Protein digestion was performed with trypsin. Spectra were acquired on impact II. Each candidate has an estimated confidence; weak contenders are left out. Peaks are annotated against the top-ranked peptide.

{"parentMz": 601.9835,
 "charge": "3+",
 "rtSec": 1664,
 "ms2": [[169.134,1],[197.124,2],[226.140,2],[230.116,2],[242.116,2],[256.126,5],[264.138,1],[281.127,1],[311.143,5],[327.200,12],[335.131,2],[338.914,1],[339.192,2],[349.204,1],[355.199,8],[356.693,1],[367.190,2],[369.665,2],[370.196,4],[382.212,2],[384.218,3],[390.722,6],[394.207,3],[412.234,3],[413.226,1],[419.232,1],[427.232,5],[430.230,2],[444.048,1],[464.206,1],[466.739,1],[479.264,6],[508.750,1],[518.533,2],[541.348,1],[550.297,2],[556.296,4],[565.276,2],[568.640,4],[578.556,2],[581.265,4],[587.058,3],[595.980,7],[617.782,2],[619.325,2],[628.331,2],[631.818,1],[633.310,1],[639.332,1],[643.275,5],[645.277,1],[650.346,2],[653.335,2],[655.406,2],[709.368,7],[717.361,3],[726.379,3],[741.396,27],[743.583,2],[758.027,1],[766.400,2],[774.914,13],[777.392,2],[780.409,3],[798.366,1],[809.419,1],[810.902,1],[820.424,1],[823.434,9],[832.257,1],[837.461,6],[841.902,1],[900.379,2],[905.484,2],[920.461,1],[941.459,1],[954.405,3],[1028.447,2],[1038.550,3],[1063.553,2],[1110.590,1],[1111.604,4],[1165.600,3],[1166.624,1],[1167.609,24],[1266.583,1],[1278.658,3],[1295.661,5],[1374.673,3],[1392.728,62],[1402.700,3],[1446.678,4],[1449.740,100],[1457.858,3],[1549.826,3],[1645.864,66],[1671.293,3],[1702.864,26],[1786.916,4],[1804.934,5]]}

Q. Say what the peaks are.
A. 256.126 = b(3), 327.200 = a(4), 355.199 = b(4), 394.207 = b(5)-18, 479.264 = internal-PVGPQ, 595.980 = p-18(3+), 619.325 = b(7)-18, 628.331 = y(6), 639.332 = y(13)-18(2+), 741.396 = y(7), 766.400 = y(16)-17(2+), 774.914 = y(16)(2+), 823.434 = y(17)(2+), 1063.553 = b(12), 1110.590 = y(11), 1167.609 = y(12), 1278.658 = y(13)-17, 1295.661 = y(13), 1392.728 = y(14), 1449.740 = y(15), 1645.864 = y(17), 1702.864 = y(18)

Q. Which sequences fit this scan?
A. TGPVGPQGPSGKP[+15.9949]GPEGLR
Confidence in the match: 0.85
Next best: none of these, probability 0.15

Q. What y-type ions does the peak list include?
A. y6, y7, y11, y12, y13, y14, y15, y16, y17 and y18.

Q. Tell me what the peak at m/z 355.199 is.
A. The annotation at m/z 355.199 is b(4), which stands for the first 4 residues (TGPV), charge 1+.